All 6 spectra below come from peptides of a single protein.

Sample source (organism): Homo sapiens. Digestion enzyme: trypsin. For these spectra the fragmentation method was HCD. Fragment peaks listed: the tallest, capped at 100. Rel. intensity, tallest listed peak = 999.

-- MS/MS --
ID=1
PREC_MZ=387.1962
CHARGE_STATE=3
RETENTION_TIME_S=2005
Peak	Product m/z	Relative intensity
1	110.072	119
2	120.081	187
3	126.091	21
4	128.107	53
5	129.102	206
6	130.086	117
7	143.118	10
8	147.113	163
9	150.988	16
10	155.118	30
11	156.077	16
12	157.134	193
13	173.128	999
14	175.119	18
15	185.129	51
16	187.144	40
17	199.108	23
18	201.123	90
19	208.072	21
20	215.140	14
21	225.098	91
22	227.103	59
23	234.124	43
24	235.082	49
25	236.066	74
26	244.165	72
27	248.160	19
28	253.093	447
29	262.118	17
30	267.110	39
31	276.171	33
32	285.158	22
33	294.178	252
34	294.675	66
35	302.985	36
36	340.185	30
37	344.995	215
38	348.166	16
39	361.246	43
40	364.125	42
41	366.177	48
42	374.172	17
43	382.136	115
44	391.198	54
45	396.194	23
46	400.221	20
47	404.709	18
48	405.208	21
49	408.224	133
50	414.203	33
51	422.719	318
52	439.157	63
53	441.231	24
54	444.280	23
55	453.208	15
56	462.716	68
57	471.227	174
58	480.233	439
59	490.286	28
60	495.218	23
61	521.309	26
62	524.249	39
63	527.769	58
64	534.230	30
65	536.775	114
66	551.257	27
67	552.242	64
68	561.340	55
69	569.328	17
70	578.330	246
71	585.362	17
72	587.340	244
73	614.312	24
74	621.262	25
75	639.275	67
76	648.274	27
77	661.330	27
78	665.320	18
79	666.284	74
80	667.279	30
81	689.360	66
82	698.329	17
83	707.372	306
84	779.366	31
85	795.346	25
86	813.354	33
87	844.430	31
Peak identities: 147.11 = y1 +K; 294.18 = y2 +F; 408.22 = y3 +N; 521.31 = y4 +I; 578.33 = y5 +G; 707.37 = y6 +Q(deam); 844.43 = y7 +H; 422.72 = y7(2+); 480.23 = y8(2+) +D; 536.78 = y9(2+) +L; 201.12 = b2 +SL; 453.21 = b4 +DH; 639.28 = b6 +Q(deam)G; 129.10 = y1-18; 130.09 = y1-17; 276.17 = y2-18; 391.20 = y3-17; 414.20 = y7-17(2+); 471.23 = y8-18(2+); 527.77 = y9-18(2+); 621.26 = b6-18; 173.13 = a2; 225.10 = internal DH-28; 234.12 = internal NF-28; 253.09 = internal DH; 262.12 = internal NF; 267.11 = internal HQ(deam); 285.16 = internal GIN; 366.18 = internal LDH; 382.14 = internal DHQ(deam); 439.16 = internal DHQ(deam)G; 495.22 = internal LDHQ(deam); 110.07 = imm. H; 120.08 = imm. F
Ranked matches:
1) SLDHQ(deam)GINFK, confident

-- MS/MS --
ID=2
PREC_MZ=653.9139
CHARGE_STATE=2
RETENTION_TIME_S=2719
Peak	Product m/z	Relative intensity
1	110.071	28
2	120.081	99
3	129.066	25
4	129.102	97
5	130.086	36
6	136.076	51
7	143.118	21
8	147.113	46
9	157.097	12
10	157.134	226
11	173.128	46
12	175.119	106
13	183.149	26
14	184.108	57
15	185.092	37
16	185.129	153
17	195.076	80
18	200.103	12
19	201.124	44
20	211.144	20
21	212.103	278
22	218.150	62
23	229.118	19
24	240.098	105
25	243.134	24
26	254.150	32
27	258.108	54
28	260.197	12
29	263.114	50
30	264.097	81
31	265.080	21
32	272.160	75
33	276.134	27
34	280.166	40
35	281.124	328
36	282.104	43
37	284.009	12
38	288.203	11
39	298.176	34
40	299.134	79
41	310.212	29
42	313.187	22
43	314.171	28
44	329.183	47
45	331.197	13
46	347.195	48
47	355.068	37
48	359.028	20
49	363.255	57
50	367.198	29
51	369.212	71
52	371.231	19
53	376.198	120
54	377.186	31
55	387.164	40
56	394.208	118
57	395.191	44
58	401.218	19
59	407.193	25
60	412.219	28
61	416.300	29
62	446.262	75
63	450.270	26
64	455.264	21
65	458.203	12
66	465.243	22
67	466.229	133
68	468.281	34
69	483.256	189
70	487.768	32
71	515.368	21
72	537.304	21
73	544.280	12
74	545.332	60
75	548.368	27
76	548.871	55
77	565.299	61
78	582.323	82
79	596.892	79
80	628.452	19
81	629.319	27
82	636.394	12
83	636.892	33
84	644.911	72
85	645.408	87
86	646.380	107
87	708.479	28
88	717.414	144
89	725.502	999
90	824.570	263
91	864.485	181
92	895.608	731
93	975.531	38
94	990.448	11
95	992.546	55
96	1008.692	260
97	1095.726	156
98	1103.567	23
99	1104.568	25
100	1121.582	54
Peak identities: 175.12 = y1 +R; 416.30 = y3 +LK; 515.37 = y4 +V; 628.45 = y5 +I; 725.50 = y6 +P; 363.26 = y6(2+); 824.57 = y7 +V; 895.61 = y8 +A; 1008.69 = y9 +I; 1095.73 = y10 +S; 548.37 = y10(2+); 596.89 = y11(2+) +P; 212.10 = b2 +NP; 299.13 = b3 +S; 412.22 = b4 +I; 483.26 = b5 +A; 582.32 = b6 +V; 708.48 = y6-17; 195.08 = b2-17; 281.12 = b3-18; 394.21 = b4-18; 395.19 = b4-17; 465.24 = b5-18; 466.23 = b5-17; 565.30 = b6-17; 184.11 = a2; 455.26 = a5; 644.91 = precursor-18(2+); 157.10 = internal PS-28; 157.13 = internal IA-28; 173.13 = internal SI-28; 183.15 = internal PI-28; 185.09 = internal PS; 185.13 = internal IA; 201.12 = internal SI; 211.14 = internal PI; 254.15 = internal SIA-18; 272.16 = internal SIA; 280.17 = internal PSI-18; 298.18 = internal PSI; 310.21 = internal VPI; 369.21 = internal PSIA; 371.23 = internal SIAV; 468.28 = internal PSIAV; 645.41 = precursor-18(2+) M+1
Ranked matches:
1) NPSIAVPIVLKR, confident

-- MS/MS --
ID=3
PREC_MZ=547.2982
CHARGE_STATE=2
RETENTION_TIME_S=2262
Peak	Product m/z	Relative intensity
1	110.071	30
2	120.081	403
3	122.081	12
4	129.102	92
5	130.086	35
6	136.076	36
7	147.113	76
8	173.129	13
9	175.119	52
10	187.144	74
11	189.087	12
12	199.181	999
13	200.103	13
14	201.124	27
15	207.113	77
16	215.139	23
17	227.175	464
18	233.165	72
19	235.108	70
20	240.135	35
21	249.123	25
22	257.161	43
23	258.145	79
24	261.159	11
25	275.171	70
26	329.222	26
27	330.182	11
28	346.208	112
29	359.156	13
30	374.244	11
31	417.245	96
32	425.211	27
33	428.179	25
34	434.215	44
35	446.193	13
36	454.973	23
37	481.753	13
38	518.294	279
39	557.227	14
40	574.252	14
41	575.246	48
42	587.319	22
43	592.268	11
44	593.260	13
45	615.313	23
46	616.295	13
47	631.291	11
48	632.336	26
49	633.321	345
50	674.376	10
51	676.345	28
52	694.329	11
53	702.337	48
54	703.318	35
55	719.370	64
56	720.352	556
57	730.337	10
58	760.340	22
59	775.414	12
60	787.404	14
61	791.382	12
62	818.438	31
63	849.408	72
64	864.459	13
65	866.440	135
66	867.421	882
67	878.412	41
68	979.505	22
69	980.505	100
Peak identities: 147.11 = y1 +K; 275.17 = y2 +Q; 346.21 = y3 +A; 417.25 = y4 +A; 518.29 = y5 +T; 633.32 = y6 +N(deam); 720.35 = y7 +S; 867.42 = y8 +F; 434.22 = y8(2+); 980.51 = y9 +L; 227.18 = b2 +LL; 374.24 = b3 +F; 129.10 = y1-18; 130.09 = y1-17; 257.16 = y2-18; 258.15 = y2-17; 615.31 = y6-18; 616.30 = y6-17; 702.34 = y7-18; 849.41 = y8-18; 425.21 = y8-18(2+); 481.75 = y9-18(2+); 199.18 = a2; 200.10 = internal AQ; 207.11 = internal FS-28; 233.17 = internal LF-28; 235.11 = internal FS; 261.16 = internal LF; 359.16 = internal N(deam)TAA; 120.08 = imm. F
Ranked matches:
1) LLFSN(deam)TAAQK, confident

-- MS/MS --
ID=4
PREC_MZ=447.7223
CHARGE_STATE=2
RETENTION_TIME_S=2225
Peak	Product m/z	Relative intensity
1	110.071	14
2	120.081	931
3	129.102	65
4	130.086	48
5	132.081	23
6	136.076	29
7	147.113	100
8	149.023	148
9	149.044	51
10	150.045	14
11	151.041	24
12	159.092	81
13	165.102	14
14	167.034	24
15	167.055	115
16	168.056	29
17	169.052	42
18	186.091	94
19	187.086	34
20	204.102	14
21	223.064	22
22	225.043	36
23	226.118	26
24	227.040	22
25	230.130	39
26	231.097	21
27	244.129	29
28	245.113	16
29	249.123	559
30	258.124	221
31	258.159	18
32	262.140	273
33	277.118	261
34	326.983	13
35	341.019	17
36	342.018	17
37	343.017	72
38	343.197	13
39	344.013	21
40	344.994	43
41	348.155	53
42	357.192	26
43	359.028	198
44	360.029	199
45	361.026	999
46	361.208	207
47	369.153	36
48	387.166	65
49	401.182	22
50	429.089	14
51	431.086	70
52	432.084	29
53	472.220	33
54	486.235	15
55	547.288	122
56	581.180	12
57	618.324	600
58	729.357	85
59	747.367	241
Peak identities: 147.11 = y1 +K; 262.14 = y2 +D; 361.21 = y3 +V; 547.29 = y4 +W; 618.32 = y5 +A; 747.37 = y6 +Q(deam); 277.12 = b2 +FQ(deam); 348.16 = b3 +A; 129.10 = y1-18; 130.09 = y1-17; 244.13 = y2-18; 245.11 = y2-17; 343.20 = y3-18; 729.36 = y6-18; 249.12 = a2; 230.13 = internal AW-28; 258.12 = internal AW; 357.19 = internal AWV; 387.17 = internal Q(deam)AW; 401.18 = internal WVD; 472.22 = internal AWVD; 486.24 = internal Q(deam)AWV; 120.08 = imm. F; 159.09 = imm. W
Ranked matches:
1) FQ(deam)AWVDK, confident

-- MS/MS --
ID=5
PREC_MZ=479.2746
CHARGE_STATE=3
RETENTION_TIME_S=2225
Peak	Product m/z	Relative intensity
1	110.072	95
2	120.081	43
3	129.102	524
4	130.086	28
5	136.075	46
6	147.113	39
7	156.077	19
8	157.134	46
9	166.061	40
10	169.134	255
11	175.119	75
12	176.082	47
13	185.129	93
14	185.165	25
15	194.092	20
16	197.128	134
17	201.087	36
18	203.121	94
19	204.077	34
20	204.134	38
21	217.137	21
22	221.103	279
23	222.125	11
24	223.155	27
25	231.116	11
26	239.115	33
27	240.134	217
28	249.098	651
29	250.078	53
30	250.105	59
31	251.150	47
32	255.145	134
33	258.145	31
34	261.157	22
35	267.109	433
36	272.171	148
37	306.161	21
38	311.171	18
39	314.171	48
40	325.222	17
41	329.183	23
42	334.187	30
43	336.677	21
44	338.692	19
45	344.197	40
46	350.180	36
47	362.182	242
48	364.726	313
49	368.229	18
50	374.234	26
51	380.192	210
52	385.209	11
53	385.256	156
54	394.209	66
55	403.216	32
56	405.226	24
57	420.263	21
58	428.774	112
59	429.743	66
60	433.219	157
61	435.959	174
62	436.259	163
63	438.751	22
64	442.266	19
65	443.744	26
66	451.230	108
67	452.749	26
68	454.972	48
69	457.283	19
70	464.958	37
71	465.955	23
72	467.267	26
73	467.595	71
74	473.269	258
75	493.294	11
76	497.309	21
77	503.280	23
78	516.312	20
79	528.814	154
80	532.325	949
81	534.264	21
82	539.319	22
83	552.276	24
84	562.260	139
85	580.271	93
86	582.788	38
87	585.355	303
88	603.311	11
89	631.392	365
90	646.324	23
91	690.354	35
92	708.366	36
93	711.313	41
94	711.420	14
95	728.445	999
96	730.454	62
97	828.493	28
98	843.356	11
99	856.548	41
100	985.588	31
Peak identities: 175.12 = y1 +R; 272.17 = y2 +P; 385.26 = y3 +L; 532.33 = y4 +F; 631.39 = y5 +V; 728.45 = y6 +P; 364.73 = y6(2+); 856.55 = y7 +K; 428.77 = y7(2+); 985.59 = y8 +Q(deam); 493.29 = y8(2+); 528.81 = y9(2+) +A; 585.36 = y10(2+) +L; 436.26 = y11(3+) +H; 267.11 = b2 +EH; 380.19 = b3 +L; 451.23 = b4 +A; 580.27 = b5 +Q(deam); 708.37 = b6 +K; 403.22 = b7(2+) +P; 452.75 = b8(2+) +V; 255.15 = y2-17; 368.23 = y3-17; 711.42 = y6-17; 420.26 = y7-17(2+); 249.10 = b2-18; 362.18 = b3-18; 433.22 = b4-18; 562.26 = b5-18; 690.35 = b6-18; 394.21 = b7-18(2+); 443.74 = b8-18(2+); 239.12 = a2; 552.28 = a5; 473.27 = precursor-18(3+); 157.13 = internal LA-28; 169.13 = internal PV-28; 185.13 = internal LA; 197.13 = internal PV; 201.09 = internal AQ(deam); 223.16 = internal HL-28; 251.15 = internal HL; 258.15 = internal Q(deam)K; 261.16 = internal FL; 314.17 = internal LAQ(deam); 325.22 = internal KPV; 329.18 = internal AQ(deam)K; 344.20 = internal PVF; 442.27 = internal LAQ(deam)K; 457.28 = internal PVFL; 110.07 = imm. H; 120.08 = imm. F
Ranked matches:
1) EHLAQ(deam)KPVFLPR, confident

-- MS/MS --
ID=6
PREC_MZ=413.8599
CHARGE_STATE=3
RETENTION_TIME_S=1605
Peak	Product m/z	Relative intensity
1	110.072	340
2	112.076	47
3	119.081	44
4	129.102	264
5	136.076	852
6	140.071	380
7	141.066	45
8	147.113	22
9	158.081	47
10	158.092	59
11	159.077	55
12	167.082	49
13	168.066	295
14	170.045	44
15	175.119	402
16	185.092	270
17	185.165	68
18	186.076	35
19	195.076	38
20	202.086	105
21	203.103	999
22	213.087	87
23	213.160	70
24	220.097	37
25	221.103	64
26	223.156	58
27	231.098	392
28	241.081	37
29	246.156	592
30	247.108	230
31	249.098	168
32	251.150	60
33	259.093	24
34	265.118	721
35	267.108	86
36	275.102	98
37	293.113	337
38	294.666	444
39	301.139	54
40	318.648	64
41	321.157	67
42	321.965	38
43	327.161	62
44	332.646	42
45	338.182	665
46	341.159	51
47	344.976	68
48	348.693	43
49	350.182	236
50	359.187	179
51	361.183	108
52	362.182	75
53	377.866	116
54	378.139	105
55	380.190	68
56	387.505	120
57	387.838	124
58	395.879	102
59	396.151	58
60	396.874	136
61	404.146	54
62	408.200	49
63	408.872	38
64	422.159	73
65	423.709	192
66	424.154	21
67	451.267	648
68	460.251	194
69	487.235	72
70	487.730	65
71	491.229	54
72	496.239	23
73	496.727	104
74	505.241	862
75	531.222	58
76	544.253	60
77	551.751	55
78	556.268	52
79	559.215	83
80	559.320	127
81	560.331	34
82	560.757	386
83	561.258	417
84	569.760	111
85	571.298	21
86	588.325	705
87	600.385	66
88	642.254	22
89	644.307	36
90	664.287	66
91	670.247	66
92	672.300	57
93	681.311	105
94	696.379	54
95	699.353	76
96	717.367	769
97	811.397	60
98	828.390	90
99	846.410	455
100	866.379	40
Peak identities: 175.12 = y1 +R; 338.18 = y2 +Y; 451.27 = y3 +I; 588.33 = y4 +H; 294.67 = y4(2+); 717.37 = y5 +E; 359.19 = y5(2+); 846.41 = y6 +E; 423.71 = y6(2+); 505.24 = y7(2+) +Y; 569.76 = y8(2+) +Q(deam); 231.10 = b2 +TQ(deam); 158.09 = y1-17; 321.16 = y2-17; 571.30 = y4-17; 699.35 = y5-18; 350.18 = y5-18(2+); 496.24 = y7-18(2+); 496.73 = y7-17(2+); 560.76 = y8-18(2+); 213.09 = b2-18; 203.10 = a2; 223.16 = internal HI-28; 241.08 = internal EE-18; 249.10 = internal EH-18; 251.15 = internal HI; 259.09 = internal EE; 265.12 = internal Q(deam)Y-28; 267.11 = internal EH; 293.11 = internal Q(deam)Y; 362.18 = internal EHI-18; 378.14 = internal EEH-18; 380.19 = internal EHI; 396.15 = internal EEH; 559.22 = internal YEEH; 110.07 = imm. H; 136.08 = imm. Y; 561.26 = y8-18(2+) M+1
Ranked matches:
1) TQ(deam)YEEHIYR, confident

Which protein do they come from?
Paired amphipathic helix protein Sin3a (SIN3A, Q96ST3).

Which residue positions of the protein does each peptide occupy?
TQYEEHIYR (603-611), NPSIAVPIVLKR (687-698), SLDHQGINFK (728-737), LLFSNTAAQK (866-875), EHLAQKPVFLPR (1117-1128), FQAWVDK (1210-1216).

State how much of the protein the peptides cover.
60 of its 1273 residues (5%).